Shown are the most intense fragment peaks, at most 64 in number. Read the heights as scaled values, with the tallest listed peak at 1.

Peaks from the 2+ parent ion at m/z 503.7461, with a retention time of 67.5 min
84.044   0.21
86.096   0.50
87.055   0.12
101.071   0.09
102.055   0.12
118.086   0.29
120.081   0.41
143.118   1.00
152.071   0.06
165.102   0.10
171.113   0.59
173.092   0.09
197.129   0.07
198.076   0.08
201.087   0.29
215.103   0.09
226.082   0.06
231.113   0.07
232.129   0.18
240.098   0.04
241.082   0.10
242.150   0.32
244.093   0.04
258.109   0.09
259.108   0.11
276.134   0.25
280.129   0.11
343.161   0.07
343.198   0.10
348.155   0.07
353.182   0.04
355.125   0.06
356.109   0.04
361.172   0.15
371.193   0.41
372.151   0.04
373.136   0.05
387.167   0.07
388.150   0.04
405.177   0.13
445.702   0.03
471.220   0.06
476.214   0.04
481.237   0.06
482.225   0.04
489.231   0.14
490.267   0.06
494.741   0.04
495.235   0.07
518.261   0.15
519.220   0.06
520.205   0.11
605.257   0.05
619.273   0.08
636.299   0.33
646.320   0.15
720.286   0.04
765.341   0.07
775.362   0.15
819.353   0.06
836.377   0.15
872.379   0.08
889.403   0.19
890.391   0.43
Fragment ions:
Imm-E-H2O 84.044
Imm-L/I 86.096
Imm-N 87.055
Imm-Q 101.071
Imm-E 102.055
y1 118.086
Imm-F 120.081
a2 143.118
b2 171.113
internal AE-CO 173.092
internal AE 201.087
y2-NH3 215.103
internal EN-H2O 226.082
y2 232.129
internal QE-H2O 240.098
b3 242.150
internal EN 244.093
internal QE 258.109
internal FQ 276.134
y3-H2O 343.161
a4 343.198
internal AEF 348.155
b4-H2O 353.182
y3 361.172
b4 371.193
internal QEN 372.151
internal EFQ-H2O 387.167
internal EFQ 405.177
y4-H2O 471.220
internal AEFQ 476.214
y4 489.231
a5 490.267
parent-H2O^2 494.741
parent-NH3^2 495.235
b5 518.261
internal FQEN 519.220
y5-NH3 619.273
y5 636.299
b6 646.320
y6 765.341
b7 775.362
y7-NH3 819.353
y7 836.377
b8-NH3 872.379
b8 889.403
First choice: GLAEFQENV
Assignment confidence: 99%
Alternative assignments: n/a
Matched intensity: 83%; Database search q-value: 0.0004; Protein: Kinetochore protein Spc25 (SPC25, Q9HBM1); Protein positions: 193-201; Observed mass: 1005.478 Da

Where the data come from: Sample origin: Homo sapiens. Experimental condition: run type: fraction series; strain: SK-N-MC expressing HLA-A*02:01; material: cells; health: Ewing sarcoma; treatment: interferon gamma; dose: 100 IU/mL; time: 24 h; extract: HLA class I peptides (bb7.2 immunoprecipitation); fraction: 8. No protease digestion was performed before the peptides were measured. Acquisition: HCD on Orbitrap Fusion.